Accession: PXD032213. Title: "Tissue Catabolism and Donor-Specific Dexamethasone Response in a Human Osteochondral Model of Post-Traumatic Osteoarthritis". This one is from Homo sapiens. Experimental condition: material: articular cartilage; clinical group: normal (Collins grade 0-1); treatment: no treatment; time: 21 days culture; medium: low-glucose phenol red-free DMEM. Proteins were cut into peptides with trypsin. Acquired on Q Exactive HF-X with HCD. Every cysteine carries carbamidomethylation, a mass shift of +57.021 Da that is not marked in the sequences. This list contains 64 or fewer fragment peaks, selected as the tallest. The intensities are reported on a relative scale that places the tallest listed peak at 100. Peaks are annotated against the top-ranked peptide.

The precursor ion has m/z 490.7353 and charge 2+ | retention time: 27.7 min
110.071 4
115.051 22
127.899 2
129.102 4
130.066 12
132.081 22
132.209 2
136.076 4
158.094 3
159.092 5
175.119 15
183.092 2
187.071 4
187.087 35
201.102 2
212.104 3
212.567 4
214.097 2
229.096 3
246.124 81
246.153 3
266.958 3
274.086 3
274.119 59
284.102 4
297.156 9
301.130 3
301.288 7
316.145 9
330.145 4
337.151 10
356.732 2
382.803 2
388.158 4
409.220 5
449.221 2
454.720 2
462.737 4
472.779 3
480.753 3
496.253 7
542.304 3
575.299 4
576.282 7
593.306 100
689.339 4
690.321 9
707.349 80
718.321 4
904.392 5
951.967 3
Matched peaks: [(175.119, "y(1)"), (409.220, "y(3)"), (496.253, "y(4)"), (593.306, "y(5)"), (297.156, "y(5)²⁺"), (707.349, "y(6)"), (274.119, "b(2)"), (158.094, "y(1)-NH3"), (575.299, "y(5)-H2O"), (576.282, "y(5)-NH3"), (689.339, "y(6)-H2O"), (690.321, "y(6)-NH3"), (246.124, "a(2)"), (212.104, "int. NP"), (301.130, "int. WN"), (136.076, "imm Y"), (159.092, "imm W")]
Suggested sequence: SWNPSYAR
Probability correct: 99%
Modified residues: none | Molecular formula: C44H61N13O13 | Monoisotopic mass: 979.4512 Da | Error: +5.0 ppm | Bonds covered: 5 of 7 | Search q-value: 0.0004 | Protein: Lactadherin (MFGE8, Q08431) | Protein positions: 261-268 | Species: Homo sapiens | Residues whose order the peaks leave open: S1-W2, Y6-A7